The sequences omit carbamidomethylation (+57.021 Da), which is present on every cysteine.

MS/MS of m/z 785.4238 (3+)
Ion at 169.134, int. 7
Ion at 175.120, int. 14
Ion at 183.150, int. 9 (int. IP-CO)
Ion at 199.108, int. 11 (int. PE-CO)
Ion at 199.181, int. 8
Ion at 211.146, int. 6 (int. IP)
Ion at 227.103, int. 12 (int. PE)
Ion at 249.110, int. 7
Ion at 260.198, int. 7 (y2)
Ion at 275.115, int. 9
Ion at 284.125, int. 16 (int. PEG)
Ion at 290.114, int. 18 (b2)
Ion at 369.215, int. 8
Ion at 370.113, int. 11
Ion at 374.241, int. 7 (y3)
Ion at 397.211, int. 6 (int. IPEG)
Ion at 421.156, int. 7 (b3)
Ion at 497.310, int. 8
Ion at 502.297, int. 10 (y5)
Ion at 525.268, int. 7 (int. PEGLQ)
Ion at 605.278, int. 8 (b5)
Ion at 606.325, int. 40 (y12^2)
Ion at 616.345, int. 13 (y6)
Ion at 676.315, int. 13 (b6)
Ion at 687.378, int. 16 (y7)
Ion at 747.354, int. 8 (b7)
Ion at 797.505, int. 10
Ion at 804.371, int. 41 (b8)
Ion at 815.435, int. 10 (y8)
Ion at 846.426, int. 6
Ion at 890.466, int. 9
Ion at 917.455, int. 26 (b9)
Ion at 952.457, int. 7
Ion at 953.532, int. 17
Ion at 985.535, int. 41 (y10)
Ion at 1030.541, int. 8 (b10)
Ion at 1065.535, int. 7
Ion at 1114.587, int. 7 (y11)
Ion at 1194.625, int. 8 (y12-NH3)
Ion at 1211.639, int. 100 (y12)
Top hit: W(diox)AMLAAAGILIPEGLQANGANIK 85%
Mods: dioxidation on W1 | Molecular formula: C105H172N28O31S | Mass error: +1.3 ppm | Protein match: Chlorophyll a-b binding protein, chloroplastic (lhcb5, Q9FEK6) | Species: Chlamydomonas reinhardtii | Neutral mass: 2353.250 Da

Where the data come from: The biological source of the sample is Chlamydomonas reinhardtii. Cleaved with trypsin. Data were collected on Orbitrap Exploris 480.